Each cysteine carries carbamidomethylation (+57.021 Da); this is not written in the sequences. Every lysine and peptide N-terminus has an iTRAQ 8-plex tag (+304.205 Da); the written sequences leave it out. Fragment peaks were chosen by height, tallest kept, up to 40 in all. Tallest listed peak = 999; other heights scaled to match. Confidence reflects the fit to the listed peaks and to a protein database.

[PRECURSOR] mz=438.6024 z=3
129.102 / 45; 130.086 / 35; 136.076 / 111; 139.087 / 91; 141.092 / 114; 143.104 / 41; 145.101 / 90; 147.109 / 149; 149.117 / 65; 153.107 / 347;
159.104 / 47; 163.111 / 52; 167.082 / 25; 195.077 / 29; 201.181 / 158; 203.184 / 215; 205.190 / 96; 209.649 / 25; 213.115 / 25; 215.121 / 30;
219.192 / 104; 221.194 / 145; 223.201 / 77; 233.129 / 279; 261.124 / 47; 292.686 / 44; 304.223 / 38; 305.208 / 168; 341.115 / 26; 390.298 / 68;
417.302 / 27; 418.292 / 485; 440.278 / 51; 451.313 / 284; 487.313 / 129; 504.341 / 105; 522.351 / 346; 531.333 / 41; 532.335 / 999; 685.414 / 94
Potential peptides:
1. PGLGSFK - 0.50
2. AVGPSFK - 0.10
3. anything else - 0.40
The evidence is split between these peptides.
Interpreted peaks (first sequence):
451.31	y1
685.41	y3

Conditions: Source species: Capra hircus. Experimental condition: strain: Anhui white goat; material: ovary; itraq mix: prepubertal and pubertal ovaries. Enzyme used for proteolysis: trypsin. Spectra were acquired on Q Exactive HF.